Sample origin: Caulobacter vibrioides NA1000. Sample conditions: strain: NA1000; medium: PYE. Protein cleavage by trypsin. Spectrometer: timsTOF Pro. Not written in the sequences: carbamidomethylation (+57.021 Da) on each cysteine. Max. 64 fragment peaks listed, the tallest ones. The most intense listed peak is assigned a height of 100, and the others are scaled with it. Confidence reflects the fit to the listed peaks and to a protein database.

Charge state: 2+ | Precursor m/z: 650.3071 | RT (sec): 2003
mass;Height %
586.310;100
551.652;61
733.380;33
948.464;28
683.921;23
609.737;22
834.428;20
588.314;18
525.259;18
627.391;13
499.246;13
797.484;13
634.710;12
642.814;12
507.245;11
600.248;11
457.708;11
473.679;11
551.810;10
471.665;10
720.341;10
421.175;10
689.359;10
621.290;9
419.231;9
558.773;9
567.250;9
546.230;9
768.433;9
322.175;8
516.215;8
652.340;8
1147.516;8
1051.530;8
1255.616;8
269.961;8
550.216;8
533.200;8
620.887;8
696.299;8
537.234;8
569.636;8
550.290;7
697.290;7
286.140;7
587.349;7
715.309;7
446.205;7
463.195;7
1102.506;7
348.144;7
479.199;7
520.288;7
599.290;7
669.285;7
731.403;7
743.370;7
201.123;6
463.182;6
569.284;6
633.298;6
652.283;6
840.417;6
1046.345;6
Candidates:
1. YSTNTFPQWR	high
Modifications: none
Calculated monoisotopic mass: 1298.6044 Da
Error: -3.6 ppm
Intensity explained: 30%
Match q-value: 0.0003
Species: Caulobacter vibrioides
Order taken from the database: Y1-S2, P7-R10
Ion assignments: [(586.310, "y4"), (733.380, "y5"), (948.464, "y7"), (834.428, "y6"), (525.259, "y8++"), (567.250, "b5"), (550.216, "b5-NH3"), (696.299, "b6-H2O"), (697.290, "b6-NH3"), (569.284, "y4-NH3")]